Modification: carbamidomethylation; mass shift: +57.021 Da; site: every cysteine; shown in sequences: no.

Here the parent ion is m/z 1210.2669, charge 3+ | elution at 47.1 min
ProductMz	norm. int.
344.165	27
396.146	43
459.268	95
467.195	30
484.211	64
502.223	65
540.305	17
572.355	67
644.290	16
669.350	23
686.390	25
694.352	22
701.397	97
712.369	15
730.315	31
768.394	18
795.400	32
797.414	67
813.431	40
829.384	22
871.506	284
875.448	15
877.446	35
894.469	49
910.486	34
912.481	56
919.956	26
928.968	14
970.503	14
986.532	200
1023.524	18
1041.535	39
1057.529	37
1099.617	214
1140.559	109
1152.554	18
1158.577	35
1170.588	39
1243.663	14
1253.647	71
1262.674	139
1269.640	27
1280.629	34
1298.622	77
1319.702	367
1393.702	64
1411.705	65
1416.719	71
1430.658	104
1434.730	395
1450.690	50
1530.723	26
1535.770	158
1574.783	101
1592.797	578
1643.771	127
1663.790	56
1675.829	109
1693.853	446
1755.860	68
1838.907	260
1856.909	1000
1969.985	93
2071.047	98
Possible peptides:
#1 QSQSAPLTVEEQIM[Oxidation]TIYTGTN[Deamidated]GYLDGLEIGQVR (very strong)
Modified residues: oxidation on M14 and deamidation on N21
Molecular formula: C156H250N40O57S
Matched intensity: 84%
Bond coverage: 21 of 32
Species: Arabidopsis thaliana
Fragment assignments:
459.268 → y4
484.211 → b5-H2O
502.223 → b5
540.305 → PLTVE internal
572.355 → y5
669.350 → PLTVEE internal
694.352 → b7-H2O
701.397 → y6
712.369 → b7
768.394 → y14^2+
795.400 → b8-H2O
871.506 → y8
894.469 → b9-H2O
912.481 → b9
919.956 → y17-H2O^2+
928.968 → y17^2+
986.532 → y9
1023.524 → b10-H2O
1041.535 → b10
1099.617 → y10
1152.554 → b11-H2O
1262.674 → y11
1280.629 → b12-H2O
1298.622 → b12
1319.702 → y12
1393.702 → b13-H2O
1411.705 → b13
1416.719 → y13-H2O
1434.730 → y13
1450.690 → y26-NH3^2+
1535.770 → y14
1574.783 → y15-H2O
1592.797 → y15
1675.829 → y16-H2O
1693.853 → y16
1755.860 → b16-NH3
1838.907 → y17-H2O
1856.909 → y17
1969.985 → y18
2071.047 → y19

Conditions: Sampled organism(s): Arabidopsis thaliana. Recorded for this sample: strain: Col-0; time: 2.5 weeks growth; medium: soil, 16 hour photoperiod. The protein sample was treated with trypsin for digestion. Data were collected on Q Exactive.